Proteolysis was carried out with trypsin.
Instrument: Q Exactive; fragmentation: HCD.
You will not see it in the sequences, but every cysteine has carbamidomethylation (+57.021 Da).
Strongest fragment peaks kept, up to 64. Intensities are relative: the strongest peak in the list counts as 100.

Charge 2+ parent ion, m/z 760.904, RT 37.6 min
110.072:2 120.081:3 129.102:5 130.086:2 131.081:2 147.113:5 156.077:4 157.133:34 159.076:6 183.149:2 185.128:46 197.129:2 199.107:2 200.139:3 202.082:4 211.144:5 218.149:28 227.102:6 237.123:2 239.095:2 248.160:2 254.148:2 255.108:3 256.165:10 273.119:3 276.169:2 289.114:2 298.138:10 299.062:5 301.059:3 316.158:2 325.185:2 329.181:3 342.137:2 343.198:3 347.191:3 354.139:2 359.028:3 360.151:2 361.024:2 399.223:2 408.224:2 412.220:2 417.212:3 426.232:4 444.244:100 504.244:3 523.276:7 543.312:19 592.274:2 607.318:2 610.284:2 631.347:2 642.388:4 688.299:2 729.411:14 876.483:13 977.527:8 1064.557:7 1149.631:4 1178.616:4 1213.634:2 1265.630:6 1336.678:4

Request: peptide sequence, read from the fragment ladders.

Precursor: m/z 760.904; charge: 2+; neutral mass: 1519.793 Da.

Here is the y series, read from the C-terminus and starting from water plus a proton (19.018):
y1 147.113: +128.095 = K
y2 218.149: +71.036 = A
y3 347.191: +129.042 = E
y4 444.244: +97.053 = P
y5 543.312: +99.068 = V
y6 642.388: +99.076 = V
y7 729.411: +87.023 = S
y8 876.483: +147.072 = F
y9 977.527: +101.044 = T
y10 1064.557: +87.030 = S
y11 1178.616: +114.059 = N
y12 1265.630: +87.014 = S
y13 1336.678: +71.048 = A
MH+ - last y ion: 184.12 = maybe A + L/I; order not shown

b ions: N-terminus first, starting mass one proton (1.007):
b2 185.128: +184.121 = maybe A + L/I; order not shown
b3 256.165: +71.037 = A
b4 343.198: +87.033 = S

Partial sequence: <gap 184.121>ASNSTFSVVPEAK.

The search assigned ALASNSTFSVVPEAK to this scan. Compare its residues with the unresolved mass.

AL weighs 184.121, for the gap of 184.121.
Peptide mass: 1519.788 Da (calculated).

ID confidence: 99%
Ion assignments: {"immonium F": 120.081, "y(1)-H2O": 129.102, "y(1)-NH3": 130.086, "int AS-CO": 131.081, "y(1)": 147.113, "a(2)": 157.133, "int AS": 159.076, "b(2)": 185.128, "int VP": 197.129, "int PE-CO": 199.107, "y(2)-H2O": 200.139, "int SN": 202.082, "y(2)": 218.149, "int PE": 227.102, "int ASN-H2O": 255.108, "b(3)": 256.165, "int ASN": 273.119, "int SNS": 289.114, "int PEA": 298.138, "b(4)-H2O": 325.185, "y(3)-H2O": 329.181, "b(4)": 343.198, "y(3)": 347.191, "int ASNS": 360.151, "y(4)-H2O": 426.232, "y(4)": 444.244, "y(5)": 543.312, "y(6)": 642.388, "y(7)": 729.411, "y(8)": 876.483, "y(9)": 977.527, "y(10)": 1064.557, "y(11)": 1178.616, "y(12)": 1265.630, "y(13)": 1336.678}